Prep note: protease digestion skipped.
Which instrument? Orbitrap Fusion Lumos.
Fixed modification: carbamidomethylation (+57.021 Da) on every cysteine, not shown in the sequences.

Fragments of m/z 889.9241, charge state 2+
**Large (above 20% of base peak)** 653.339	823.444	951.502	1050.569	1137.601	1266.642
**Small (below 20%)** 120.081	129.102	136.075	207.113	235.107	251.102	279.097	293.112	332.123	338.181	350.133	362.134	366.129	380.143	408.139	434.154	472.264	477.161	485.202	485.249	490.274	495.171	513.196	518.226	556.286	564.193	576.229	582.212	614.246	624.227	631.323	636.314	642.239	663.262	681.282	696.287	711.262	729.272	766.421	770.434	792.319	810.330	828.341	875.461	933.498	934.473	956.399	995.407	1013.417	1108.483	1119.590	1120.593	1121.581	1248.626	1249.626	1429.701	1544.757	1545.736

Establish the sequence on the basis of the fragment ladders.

The 2+ precursor ion, m/z 889.9241, has neutral mass 1777.834 Da.

y series | from C-terminus | start H2O + H+ (19.018):
y2 338.181: +319.163 = a gap, perhaps R + Y
y3 485.249: +147.068 = F
y4 556.286: +71.037 = A
y5 653.339: +97.053 = P
y6 766.421: +113.082 = L/I
y7 823.444: +57.023 = G
y8 951.502: +128.058 = Q
y9 1050.569: +99.067 = V
y10 1137.601: +87.032 = S
y11 1266.642: +129.041 = E
y12 1429.701: +163.059 = Y
From the final y ion to the whole peptide (MH+): 349.14 = a gap, perhaps W + Y

b series from the N-terminal end, starting value H+ (1.007):
b2 235.107: +234.100 = a gap, perhaps A + Y, or F + S, or H + P
b3 350.133: +115.026 = D
b4 513.196: +163.063 = Y
b5 642.239: +129.043 = E
b6 729.272: +87.033 = S
b7 828.341: +99.069 = V
b8 956.399: +128.058 = Q
b9 1013.417: +57.018 = G

So far the sequence reads <gap 234.100>DYESVQGLPAF<gap 319.163>, with masses in place of the unread parts. L = Leu or Ile.

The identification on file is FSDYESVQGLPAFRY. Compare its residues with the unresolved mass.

- FS: calculated 234.100, observed 234.100
- RY: calculated 319.164, observed 319.163
Peptide mass: 1777.831 Da (calculated).

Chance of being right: 0.99
Peak labels:
y2	338.181
y3	485.249
y4	556.286
y5	653.339
y6	766.421
y7	823.444
y8	951.502
y9	1050.569
y10	1137.601
y11	1266.642
y12	1429.701
b2	235.107
b3	350.133
b4	513.196
b5	642.239
b6	729.272
b7	828.341
b8	956.399
b9	1013.417
y5-NH3	636.314
y8-NH3	934.473
y10-H2O	1119.590
y11-H2O	1248.626
y11-NH3	1249.626
b3-H2O	332.123
b5-H2O	624.227
b6-H2O	711.262
b7-H2O	810.330
b9-H2O	995.407
b10-H2O	1108.483
a2	207.113
a4	485.202
a5	614.246
internal DY-CO	251.102
internal DY	279.097
internal YE	293.112
internal YES-H2O	362.134
internal SDY	366.129
internal YES	380.143
internal DYE	408.139
internal PAFR	472.264
internal SDYE	495.171
immonium F	120.081
immonium Y	136.075
y10-H2O isotope	1120.593